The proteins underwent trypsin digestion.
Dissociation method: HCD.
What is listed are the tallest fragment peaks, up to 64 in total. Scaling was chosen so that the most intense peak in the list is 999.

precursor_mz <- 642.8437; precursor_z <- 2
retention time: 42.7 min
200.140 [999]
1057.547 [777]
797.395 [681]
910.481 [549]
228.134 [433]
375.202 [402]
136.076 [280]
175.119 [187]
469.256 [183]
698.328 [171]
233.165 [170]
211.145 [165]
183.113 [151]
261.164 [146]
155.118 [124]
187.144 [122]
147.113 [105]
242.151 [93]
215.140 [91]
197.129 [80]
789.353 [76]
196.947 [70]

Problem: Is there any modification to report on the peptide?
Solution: No, nothing to report.

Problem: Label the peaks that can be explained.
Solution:
mz,ion
175.119,y1 +R
469.256,y3 +FF
698.328,y5 +ND
797.395,y6 +V
910.481,y7 +I
1057.547,y8 +F
228.134,b2 +NL
375.202,b3 +F
200.140,a2

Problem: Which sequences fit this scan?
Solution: NLFIVNDFFR
Match probability: 0.99

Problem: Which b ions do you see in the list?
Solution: b2 and b3.

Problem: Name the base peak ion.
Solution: m/z 200.140 represents a2, namely the first 2 residues (NL), charge 1+, minus CO.

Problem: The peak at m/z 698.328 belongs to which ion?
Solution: At m/z 698.328: y5, corresponding to the last 5 residues (NDFFR), charge 1+.

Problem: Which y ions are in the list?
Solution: y1, y3, y5, y6, y7 and y8.